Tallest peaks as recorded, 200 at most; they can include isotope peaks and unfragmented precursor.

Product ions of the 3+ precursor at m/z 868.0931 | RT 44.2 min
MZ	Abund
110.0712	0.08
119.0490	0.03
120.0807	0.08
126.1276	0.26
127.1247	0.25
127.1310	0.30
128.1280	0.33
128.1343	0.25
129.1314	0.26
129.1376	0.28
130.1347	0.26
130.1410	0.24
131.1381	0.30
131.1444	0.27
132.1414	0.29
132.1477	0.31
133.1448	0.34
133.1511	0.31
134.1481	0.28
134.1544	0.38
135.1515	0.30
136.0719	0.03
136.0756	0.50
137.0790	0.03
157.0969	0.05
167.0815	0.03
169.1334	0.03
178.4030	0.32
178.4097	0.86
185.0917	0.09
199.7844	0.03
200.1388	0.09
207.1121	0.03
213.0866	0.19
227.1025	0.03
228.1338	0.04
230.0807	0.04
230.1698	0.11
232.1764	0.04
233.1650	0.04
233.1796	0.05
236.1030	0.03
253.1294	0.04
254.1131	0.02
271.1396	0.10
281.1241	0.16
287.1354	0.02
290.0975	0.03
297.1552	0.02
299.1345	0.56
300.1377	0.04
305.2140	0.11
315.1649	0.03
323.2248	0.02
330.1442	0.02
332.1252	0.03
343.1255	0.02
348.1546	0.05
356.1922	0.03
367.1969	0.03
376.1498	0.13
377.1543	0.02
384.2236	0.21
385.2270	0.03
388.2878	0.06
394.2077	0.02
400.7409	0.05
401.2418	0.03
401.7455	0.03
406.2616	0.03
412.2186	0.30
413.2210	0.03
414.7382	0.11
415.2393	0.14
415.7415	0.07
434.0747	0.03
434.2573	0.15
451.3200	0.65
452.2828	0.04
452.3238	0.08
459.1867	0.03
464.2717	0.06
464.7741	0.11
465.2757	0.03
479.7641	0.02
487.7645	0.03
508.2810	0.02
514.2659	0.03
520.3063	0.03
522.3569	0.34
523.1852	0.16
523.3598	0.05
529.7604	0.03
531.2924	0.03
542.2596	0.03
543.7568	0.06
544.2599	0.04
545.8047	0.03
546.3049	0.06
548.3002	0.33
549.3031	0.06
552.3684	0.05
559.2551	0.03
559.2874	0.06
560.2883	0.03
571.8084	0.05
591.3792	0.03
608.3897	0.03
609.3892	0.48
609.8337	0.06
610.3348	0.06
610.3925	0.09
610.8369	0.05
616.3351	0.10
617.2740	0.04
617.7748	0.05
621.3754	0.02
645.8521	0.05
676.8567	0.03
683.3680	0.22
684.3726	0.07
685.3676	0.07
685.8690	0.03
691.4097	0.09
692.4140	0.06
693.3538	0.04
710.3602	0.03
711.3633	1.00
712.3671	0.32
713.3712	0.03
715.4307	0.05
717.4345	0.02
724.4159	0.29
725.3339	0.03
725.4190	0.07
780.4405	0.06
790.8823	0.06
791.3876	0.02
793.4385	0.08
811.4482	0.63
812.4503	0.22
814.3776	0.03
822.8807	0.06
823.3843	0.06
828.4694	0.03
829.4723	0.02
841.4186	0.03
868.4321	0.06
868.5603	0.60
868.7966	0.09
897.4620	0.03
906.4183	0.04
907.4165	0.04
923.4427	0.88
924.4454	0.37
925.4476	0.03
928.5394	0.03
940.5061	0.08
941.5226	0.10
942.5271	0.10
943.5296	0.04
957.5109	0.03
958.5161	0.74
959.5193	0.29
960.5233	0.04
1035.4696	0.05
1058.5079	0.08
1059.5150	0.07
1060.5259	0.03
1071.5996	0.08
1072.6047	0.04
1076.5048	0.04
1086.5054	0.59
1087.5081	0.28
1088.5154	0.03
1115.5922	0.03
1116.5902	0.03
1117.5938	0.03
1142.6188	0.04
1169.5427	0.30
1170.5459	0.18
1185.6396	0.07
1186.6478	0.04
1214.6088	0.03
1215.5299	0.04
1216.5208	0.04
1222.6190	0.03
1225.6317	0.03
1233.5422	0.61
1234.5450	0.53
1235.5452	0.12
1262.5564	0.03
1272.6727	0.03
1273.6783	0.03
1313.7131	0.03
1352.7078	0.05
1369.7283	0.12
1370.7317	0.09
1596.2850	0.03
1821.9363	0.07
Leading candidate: (+304.21)-ENYPDYM(+15.99)PSNIFSDSAK(+304.21), near certain
Mods: a TMTpro tag on the N-terminus, oxidation on M7 and a TMTpro tag on K17; Precursor error: +0.8 ppm; Explained intensity: 75%; Backbone bonds with an ion: 15 of 16; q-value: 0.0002; From protein: Intermembrane lipid transfer protein VPS13D (VPS13D, Q5THJ4); Protein positions: 3152-3168; Organism: Homo sapiens; Observed mass: 2601.257 Da; Residues whose order the peaks leave open: P4-D5
Identified fragments:
451.3200: y1+
522.3569: y2+
609.3892: y3+
724.4159: y4+
811.4482: y5+
958.5161: y6+
479.7641: y6++
1071.5996: y7+
1185.6396: y8+
1272.6727: y9+
1369.7283: y10+
685.3676: y10++
434.2573: b1+
548.3002: b2+
711.3633: b3+
923.4427: b5+
1086.5054: b6+
1233.5422: b7+
591.3792: y3-H2O+
793.4385: y5-H2O+
940.5061: y6-H2O+
1352.7078: y10-NH3+
676.8567: y10-NH3++
1076.5048: y16-NH3++
693.3538: b3-H2O+
906.4183: b5-NH3+
1169.5427: b7-CH4SO+
1215.5299: b7-H2O+
406.2616: a1+
520.3063: a2+
683.3680: a3+
1058.5079: a6+
157.0969: internal-PS-CO
167.0815: internal-PS-H2O
185.0917: internal-PS
200.1388: internal-NI-CO
213.0866: internal-PD
228.1338: internal-NI
281.1241: internal-PSN-H2O
290.0975: internal-SDS
297.1552: internal-SNI-H2O
299.1345: internal-PSN
315.1649: internal-SNI
332.1252: internal-M(+15.99)PS
376.1498: internal-YPD
412.2186: internal-PSNI
523.1852: internal-PDYM(+15.99)
559.2874: internal-PSNIF
120.0807: immonium F
136.0756: immonium Y
305.2140: intact tag
126.1276: reporter ion
127.1247: reporter ion
127.1310: reporter ion
128.1280: reporter ion
128.1343: reporter ion
129.1314: reporter ion
129.1376: reporter ion
130.1347: reporter ion
130.1410: reporter ion
131.1381: reporter ion
131.1444: reporter ion
132.1414: reporter ion
132.1477: reporter ion
133.1448: reporter ion
133.1511: reporter ion
134.1481: reporter ion
134.1544: reporter ion
135.1515: reporter ion
137.0790: immonium Y iso1
300.1377: internal-PSN iso1
377.1543: internal-YPD iso1
413.2210: internal-PSNI iso1
452.3238: y1+ iso1
523.3598: y2+ iso1
549.3031: b2+ iso1
560.2883: internal-PSNIF iso1
610.3925: y3+ iso1
684.3726: a3+ iso1
685.8690: y10++ iso1
712.3671: b3+ iso1
713.3712: b3+ iso2
725.4190: y4+ iso1
812.4503: y5+ iso1
907.4165: b5-NH3+ iso1
924.4454: b5+ iso1
925.4476: b5+ iso2
959.5193: y6+ iso1
960.5233: y6+ iso2
1059.5150: a6+ iso1
1060.5259: a6+ iso2
1072.6047: y7+ iso1
1087.5081: b6+ iso1
1088.5154: b6+ iso2
1170.5459: b7-CH4SO+ iso1
1186.6478: y8+ iso1
1234.5450: b7+ iso1
1235.5452: b7+ iso2
1273.6783: y9+ iso1
1370.7317: y10+ iso1

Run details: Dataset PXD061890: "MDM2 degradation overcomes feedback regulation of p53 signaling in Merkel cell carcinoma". Sample: Homo sapiens. Digestion protease: trypsin. Acquisition details: instrument Orbitrap Fusion Lumos, fragmentation HCD.